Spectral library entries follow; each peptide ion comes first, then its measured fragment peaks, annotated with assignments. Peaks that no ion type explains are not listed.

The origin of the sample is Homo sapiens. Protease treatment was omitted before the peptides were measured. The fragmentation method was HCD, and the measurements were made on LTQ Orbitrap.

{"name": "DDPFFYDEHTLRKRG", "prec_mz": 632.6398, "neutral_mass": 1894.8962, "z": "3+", "peaks": {"110.071": [23, "immonium H"],"120.080": [13, "immonium F"],"136.075": [18, "immonium Y"],"203.066": [9, "a2"],"217.133": [36, "internal PF-CO"],"231.060": [7, "b2"],"245.128": [18, "internal PF"],"328.113": [7, "b3"],"434.266": [10, "y7^2+"],"498.787": [34, "y8^2+"],"555.953": [11, "y13^3+"],"629.317": [6, "y10-NH3^2+"],"637.832": [41, "y10^2+"],"702.857": [15, "y11-NH3^2+"],"711.366": [100, "y11^2+"],"784.900": [62, "y12^2+"],"833.427": [27, "y13^2+"],"833.929": [31, "y13^2+ isotope"]}}
Estimated confidence: 99%

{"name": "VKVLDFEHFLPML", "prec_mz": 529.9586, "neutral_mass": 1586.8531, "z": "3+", "peaks": {"110.071": [14, "immonium H"],"120.080": [37, "immonium F"],"132.102": [100, "y1"],"201.105": [15, "internal PM-CO"],"228.170": [28, "b2"],"229.099": [7, "internal PM"],"263.141": [10, "y2"],"327.238": [12, "b3"],"360.194": [9, "y3"],"414.176": [7, "internal FEH"],"484.762": [64, "b8^2+"],"555.348": [7, "b5"],"558.296": [78, "b9^2+"],"614.838": [43, "b10^2+"],"663.363": [8, "b11^2+"],"831.458": [10, "b7"],"968.517": [35, "b8"],"1115.585": [18, "b9"],"1228.669": [20, "b10"]}}
Estimated confidence: 99%

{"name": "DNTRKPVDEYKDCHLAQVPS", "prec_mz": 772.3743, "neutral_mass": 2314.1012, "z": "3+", "peaks": {"110.071": [9, "immonium H"],"136.075": [6, "immonium Y"],"203.102": [100, "y2"],"302.170": [5, "y3"],"463.737": [4, "b8^2+"],"487.225": [5, "b4"],"615.319": [9, "b5"],"811.443": [7, "b7"],"837.385": [6, "y8-NH3"],"851.383": [13, "b14^2+"],"907.924": [11, "b15^2+"],"926.464": [16, "b8"],"943.444": [21, "b16^2+"],"998.965": [6, "b17-NH3^2+"],"1007.472": [17, "b17^2+"],"1048.496": [7, "b18-NH3^2+"],"1055.508": [7, "b9"],"1057.004": [13, "b18^2+"],"1057.509": [18, "b18^2+ isotope"]}}
Estimated confidence: 99%